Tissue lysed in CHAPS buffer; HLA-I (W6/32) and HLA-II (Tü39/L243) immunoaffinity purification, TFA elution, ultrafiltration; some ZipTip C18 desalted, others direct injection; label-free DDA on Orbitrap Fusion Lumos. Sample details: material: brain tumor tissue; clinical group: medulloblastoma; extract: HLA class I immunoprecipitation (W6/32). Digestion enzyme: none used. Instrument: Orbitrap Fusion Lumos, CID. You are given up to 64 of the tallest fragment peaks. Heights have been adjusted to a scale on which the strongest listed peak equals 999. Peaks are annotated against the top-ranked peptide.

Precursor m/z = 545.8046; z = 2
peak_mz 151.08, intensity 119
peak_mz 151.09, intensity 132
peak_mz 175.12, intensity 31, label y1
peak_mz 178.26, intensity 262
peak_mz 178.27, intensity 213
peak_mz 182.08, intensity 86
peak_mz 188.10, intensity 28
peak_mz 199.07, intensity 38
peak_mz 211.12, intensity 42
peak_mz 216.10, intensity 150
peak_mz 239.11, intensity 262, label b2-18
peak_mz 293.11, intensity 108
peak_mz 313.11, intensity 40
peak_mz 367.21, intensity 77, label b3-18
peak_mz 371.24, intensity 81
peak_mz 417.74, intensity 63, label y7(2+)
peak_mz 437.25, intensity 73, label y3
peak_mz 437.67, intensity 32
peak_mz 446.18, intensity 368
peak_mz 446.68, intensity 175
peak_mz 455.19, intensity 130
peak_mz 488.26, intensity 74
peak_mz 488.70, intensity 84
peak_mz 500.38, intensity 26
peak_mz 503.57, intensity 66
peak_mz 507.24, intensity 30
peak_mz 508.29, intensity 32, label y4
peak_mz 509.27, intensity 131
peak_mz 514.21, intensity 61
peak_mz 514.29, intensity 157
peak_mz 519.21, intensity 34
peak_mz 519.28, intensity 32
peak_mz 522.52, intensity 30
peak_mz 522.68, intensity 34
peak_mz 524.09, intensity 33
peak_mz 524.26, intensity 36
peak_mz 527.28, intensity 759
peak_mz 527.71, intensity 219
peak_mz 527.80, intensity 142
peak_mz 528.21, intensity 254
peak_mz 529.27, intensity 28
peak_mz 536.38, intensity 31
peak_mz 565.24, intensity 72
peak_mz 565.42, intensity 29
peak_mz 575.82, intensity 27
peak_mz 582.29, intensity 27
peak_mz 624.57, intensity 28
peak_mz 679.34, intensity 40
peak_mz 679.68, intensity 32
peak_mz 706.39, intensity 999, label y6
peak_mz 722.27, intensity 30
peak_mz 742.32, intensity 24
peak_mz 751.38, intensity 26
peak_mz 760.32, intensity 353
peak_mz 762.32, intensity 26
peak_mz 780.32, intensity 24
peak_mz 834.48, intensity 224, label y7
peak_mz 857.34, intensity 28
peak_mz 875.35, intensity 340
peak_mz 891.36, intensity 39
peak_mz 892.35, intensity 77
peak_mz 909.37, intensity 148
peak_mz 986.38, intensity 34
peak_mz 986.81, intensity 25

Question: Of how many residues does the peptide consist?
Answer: Residues: 9.

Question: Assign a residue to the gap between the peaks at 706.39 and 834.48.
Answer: The two peaks differ by 128.09; this matches lysine (K), residue mass 128.09.

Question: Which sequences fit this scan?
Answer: QQKPTAYVR
Confidence: firm
Likely interfering peptide: NTDPHSQEY (2+, m/z 545.73): 182.08: y1, 216.10: b2, 565.24: b5, 760.32: y6, 780.32: b7, 875.35: y7, 909.37: b8